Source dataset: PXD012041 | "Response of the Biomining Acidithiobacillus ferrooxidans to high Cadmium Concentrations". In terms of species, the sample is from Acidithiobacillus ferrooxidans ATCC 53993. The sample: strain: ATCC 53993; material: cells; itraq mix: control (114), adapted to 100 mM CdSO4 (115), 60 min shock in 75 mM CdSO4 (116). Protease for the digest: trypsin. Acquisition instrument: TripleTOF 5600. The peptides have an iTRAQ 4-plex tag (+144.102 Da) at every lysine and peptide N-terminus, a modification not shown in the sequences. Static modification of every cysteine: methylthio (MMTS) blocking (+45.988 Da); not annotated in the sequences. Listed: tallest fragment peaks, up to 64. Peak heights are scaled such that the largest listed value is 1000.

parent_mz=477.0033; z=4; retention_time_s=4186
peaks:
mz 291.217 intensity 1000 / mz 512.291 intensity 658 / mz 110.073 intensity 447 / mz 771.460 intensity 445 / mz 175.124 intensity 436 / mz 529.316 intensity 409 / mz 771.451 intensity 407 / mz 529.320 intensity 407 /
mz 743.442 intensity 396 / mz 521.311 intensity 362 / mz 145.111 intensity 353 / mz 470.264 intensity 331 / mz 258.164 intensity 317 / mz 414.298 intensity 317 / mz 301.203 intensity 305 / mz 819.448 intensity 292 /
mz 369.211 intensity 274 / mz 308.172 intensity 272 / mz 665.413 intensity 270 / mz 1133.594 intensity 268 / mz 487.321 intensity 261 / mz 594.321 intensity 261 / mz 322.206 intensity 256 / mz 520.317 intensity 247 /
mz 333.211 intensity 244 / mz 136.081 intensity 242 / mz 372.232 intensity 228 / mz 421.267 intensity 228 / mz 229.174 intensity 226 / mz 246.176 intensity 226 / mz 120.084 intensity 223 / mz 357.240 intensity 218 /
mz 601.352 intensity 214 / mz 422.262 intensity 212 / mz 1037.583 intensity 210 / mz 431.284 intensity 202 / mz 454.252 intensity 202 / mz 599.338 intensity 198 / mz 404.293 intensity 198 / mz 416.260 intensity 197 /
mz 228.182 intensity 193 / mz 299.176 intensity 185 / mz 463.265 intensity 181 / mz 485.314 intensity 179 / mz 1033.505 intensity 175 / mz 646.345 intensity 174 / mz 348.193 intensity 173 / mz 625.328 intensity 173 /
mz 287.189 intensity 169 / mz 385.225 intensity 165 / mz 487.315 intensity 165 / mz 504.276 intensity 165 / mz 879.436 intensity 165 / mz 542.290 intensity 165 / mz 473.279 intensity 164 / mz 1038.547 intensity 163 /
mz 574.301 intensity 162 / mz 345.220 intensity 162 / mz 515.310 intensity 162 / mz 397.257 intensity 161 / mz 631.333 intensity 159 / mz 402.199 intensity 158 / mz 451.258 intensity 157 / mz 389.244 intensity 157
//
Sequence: LRDLEPAADDAKFR
Estimated confidence: fairly confident
Other contenders: -
PTMs: only the fixed ones; Chemical formula: C78[13C]6H137N23[15N]2O25; Monoisotopic mass: 1904.0359 Da; Error: -27.2 ppm; Share of listed intensity explained: 16%; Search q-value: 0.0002; Source protein: Alpha-1,4 glucan phosphorylase (DN052_05635, A0A2W1KJH2); Residues: 512-525; Neutral mass: 1903.984 Da; Order not shown by the fragments: L1-R2, L4-E5, P6-A7, A8-D10, A11-R14
Marked peaks:
| m/z | ion |
|---|---|
| 333.211 | y4++ |
| 414.298 | b2 |
| 470.264 | b7++ |
| 512.291 | b3-NH3 |
| 529.320 | b3 |
| 665.413 | y4 |
| 771.451 | b5 |